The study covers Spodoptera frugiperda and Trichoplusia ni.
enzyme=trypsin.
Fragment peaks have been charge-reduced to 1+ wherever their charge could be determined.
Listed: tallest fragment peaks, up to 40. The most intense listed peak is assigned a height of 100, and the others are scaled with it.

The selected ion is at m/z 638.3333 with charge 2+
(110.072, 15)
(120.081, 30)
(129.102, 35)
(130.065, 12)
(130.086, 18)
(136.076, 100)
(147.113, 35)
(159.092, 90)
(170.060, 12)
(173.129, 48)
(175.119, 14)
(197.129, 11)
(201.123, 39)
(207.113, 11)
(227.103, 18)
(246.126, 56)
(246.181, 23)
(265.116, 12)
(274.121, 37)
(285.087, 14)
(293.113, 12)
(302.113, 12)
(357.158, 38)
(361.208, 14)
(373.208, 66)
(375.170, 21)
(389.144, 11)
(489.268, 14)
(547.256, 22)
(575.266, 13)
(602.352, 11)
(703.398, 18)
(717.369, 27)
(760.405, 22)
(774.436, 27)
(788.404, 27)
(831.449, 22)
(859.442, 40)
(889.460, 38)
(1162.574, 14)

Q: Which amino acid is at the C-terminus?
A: Lysine [K].

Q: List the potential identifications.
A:
1. ISWDATLQDVK (confident, 99%)

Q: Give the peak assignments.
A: 147.11 = y1 | 246.18 = y2 | 361.21 = y3 | 489.27 = y4 | 602.35 = y5 | 703.40 = y6 | 774.44 = y7 | 889.46 = y8 | 1162.57 = y10 | 201.12 = b2 | 129.10 = y1-H2O | 130.09 = y1-NH3 | 173.13 = a2 | 389.14 = SWD internal | 159.09 = W immonium

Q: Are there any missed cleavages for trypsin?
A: No, none.

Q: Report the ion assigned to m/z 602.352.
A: The annotation at m/z 602.352 is y5, which stands for the last 5 residues (LQDVK), charge 1+.

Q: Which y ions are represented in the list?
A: y1, y2, y3, y4, y5, y6, y7, y8 and y10.